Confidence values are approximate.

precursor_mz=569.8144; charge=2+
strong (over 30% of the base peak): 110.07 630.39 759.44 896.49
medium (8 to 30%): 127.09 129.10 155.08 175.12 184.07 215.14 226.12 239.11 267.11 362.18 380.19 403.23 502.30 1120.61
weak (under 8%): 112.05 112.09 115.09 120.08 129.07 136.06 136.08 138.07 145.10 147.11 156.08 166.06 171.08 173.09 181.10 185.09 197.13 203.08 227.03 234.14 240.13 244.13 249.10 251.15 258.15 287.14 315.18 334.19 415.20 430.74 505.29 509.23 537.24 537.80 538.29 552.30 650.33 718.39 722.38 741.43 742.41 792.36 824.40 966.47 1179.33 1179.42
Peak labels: y1 +R 175.12; y3 +VE 403.23; y4 +V 502.30; y5 +K 630.39; y6 +E 759.44; y7 +H 896.49; y8^2 +I 505.29; b3 +EIH 380.19; b4 +E 509.23; y2-17 287.14; y6-18 741.43; y6-17 742.41; b3-18 362.18; b6-18 718.39; a2 215.14; internal HE-28 239.11; internal EK-18 240.13; internal HE-18 249.10; internal IH 251.15; internal EK 258.15; internal HE 267.11; H immonium 110.07; R-17 immonium 112.09
Likeliest peptide: EIHEKVVER (prob. 99%)
Mods: none | Formula: C49H83N15O16 | Bond coverage: 7 of 8 | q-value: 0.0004 | Source protein: Zinc finger protein 830 (ZNF830, Q96NB3) | Neutral mass: 1137.614 Da | Order taken from the database: V7-E8

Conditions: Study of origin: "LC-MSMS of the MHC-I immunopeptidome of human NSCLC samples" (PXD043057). The sample was sourced from Homo sapiens. Sample conditions: material: lung tumor tissue; clinical group: non-small cell lung carcinoma; extract: MHC class I immunoprecipitation (W6/32), eluted peptides. These peptides were analyzed without prior protease digestion. Run on orbitrap.